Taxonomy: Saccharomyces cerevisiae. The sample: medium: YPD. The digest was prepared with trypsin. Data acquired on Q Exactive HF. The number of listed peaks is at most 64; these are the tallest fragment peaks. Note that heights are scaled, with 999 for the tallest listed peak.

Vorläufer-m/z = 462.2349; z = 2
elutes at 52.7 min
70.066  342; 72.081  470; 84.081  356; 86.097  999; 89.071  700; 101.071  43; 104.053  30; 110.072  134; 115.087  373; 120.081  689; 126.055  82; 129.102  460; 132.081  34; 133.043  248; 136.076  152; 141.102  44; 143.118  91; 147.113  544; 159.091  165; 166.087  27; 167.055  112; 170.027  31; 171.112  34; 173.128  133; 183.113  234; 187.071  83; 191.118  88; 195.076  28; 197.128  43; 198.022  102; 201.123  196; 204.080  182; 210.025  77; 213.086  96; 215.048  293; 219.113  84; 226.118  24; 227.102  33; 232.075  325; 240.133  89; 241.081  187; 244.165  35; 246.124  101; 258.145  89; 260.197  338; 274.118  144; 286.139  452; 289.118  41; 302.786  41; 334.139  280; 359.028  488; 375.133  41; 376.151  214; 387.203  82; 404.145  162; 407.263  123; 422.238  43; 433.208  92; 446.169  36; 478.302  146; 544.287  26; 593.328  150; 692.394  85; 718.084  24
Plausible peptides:
1. AC(+57.02)VDAFLK, secure
Elemental formula: C41H66N10O12S
Calculated mass: 922.4582 Da
Error: -3.2 ppm
Backbone bonds with an ion: 6 of 7
From protein: Uncharacterized protein YMR315W (YMR315W, Q04869)
Ions assigned: 147.11 y1 | 260.20 y2 | 407.26 y3 | 478.30 y4 | 593.33 y5 | 692.39 y6 | 232.08 b2 | 446.17 b4 | 129.10 y1-18 | 204.08 a2 | 286.14 internal VDA | 334.14 internal DAF | 375.13 internal C(+57.02)VD | 433.21 internal VDAF | 72.08 V immonium | 84.08 K-17 immonium | 86.10 L/I immonium | 120.08 F immonium | 133.04 C(cam) immonium